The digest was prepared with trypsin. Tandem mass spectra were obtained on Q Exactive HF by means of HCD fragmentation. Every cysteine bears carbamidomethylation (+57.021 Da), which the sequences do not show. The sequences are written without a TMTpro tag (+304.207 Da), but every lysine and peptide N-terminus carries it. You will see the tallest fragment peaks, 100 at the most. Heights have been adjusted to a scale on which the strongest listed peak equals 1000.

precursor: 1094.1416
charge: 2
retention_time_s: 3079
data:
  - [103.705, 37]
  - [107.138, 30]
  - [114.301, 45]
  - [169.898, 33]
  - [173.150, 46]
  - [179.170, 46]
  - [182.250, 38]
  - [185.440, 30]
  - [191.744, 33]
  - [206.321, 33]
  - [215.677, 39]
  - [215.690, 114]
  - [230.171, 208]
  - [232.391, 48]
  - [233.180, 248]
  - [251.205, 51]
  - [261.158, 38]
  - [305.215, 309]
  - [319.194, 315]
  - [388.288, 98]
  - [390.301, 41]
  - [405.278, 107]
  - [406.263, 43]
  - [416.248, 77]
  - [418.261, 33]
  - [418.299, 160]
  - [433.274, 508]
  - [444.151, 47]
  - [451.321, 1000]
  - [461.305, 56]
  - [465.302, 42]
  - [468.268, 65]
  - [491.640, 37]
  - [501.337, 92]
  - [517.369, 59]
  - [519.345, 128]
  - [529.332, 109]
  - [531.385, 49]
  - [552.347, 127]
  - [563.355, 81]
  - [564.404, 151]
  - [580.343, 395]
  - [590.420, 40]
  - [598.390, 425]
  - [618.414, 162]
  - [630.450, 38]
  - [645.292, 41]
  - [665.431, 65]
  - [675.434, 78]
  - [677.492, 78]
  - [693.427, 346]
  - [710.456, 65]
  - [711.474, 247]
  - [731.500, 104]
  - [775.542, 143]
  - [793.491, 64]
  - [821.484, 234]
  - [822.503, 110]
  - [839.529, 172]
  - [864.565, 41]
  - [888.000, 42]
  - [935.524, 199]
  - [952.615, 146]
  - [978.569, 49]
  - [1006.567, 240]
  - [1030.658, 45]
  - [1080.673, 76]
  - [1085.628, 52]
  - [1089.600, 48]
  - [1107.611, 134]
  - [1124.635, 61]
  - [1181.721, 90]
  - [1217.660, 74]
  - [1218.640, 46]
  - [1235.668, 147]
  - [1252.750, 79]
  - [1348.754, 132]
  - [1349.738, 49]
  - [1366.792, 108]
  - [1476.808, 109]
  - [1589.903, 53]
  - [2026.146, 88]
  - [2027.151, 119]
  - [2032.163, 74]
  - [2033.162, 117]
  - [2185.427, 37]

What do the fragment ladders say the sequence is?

The 2+ precursor at m/z 1094.1416 corresponds to a neutral mass of 2186.269 Da.

y series, read from the C-terminus, beginning at water plus a proton (19.018):
y1 451.321: +432.303 = K(+304.21)
y2 598.390: +147.069 = F
y3 711.474: +113.084 = L/I
y4 839.529: +128.055 = Q
y5 952.615: +113.086 = L/I
y6 1080.673: +128.058 = Q
y7 1181.721: +101.048 = T
y8 1252.750: +71.029 = A
y9 1366.792: +114.042 = N
Gap between the last y ion and the whole peptide (MH+): 820.48 = a gap (residues unknown)

b ions, from the N-terminus, starting at a proton (1.007):
b1 433.274: +432.267 = Q with the terminal +304.21
b2 580.343: +147.069 = F
b3 693.427: +113.084 = L/I
b4 821.484: +128.057 = Q
b5 935.524: +114.040 = N
b6 1006.567: +71.043 = A
b7 1107.611: +101.044 = T
b8 1235.668: +128.057 = Q
b9 1348.754: +113.086 = L/I
b10 1476.808: +128.054 = Q
b11 1589.903: +113.095 = L/I
How far from the last b ion to MH+ minus water? 579.36 = maybe F + K(+304.21); order not shown

matched_peptide = QFLQNATQLQLFK; calculated_mass = 2186.271 Da. The steps do not tell L from I, so the letters chosen there are not shown by the ladders.

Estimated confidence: very high, 99%
Interpreted peaks: 261.158 internal-FL, 305.215 tag ion, 405.278 a1, 433.274 b1, 451.321 y1, 552.347 a2, 580.343 b2, 598.390 y2, 665.431 a3, 693.427 b3, 711.474 y3, 793.491 a4, 821.484 b4, 822.503 y4-NH3, 839.529 y4, 935.524 b5, 952.615 y5, 978.569 a6, 1006.567 b6, 1080.673 y6, 1085.628 precursor-NH3²⁺, 1089.600 b7-H2O, 1107.611 b7, 1181.721 y7, 1217.660 b8-H2O, 1218.640 b8-NH3, 1235.668 b8, 1252.750 y8, 1348.754 b9, 1366.792 y9, 1476.808 b10, 1589.903 b11